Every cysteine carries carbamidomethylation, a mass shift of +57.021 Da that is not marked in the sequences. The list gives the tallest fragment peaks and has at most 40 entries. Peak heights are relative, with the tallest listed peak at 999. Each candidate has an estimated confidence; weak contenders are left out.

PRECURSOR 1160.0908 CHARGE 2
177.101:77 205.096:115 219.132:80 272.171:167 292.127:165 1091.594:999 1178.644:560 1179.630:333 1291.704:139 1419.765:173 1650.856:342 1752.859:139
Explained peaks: y2 (272.171) | y11 (1091.594) | y13 (1291.704) | y15 (1419.765) | y18 (1650.856) | b2 (205.096) | b3 (292.127) | a2 (177.101)
Peptide: GFSLYTGSSGALSPGGPQAQIAPR (prob. 90%)
Theoretical neutral mass: 2318.1655 Da; Mass error: +0.7 ppm; Matched intensity: 66%; Protein match: EMILIN-1 (EMILIN1, Q9Y6C2); Location: 28-51; Species: Homo sapiens

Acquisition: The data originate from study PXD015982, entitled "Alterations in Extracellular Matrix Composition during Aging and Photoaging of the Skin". The sample is from Homo sapiens. Sample details: material: skin, hip. Proteins were cut into peptides with trypsin. For these measurements the instrument was LTQ Orbitrap Velos.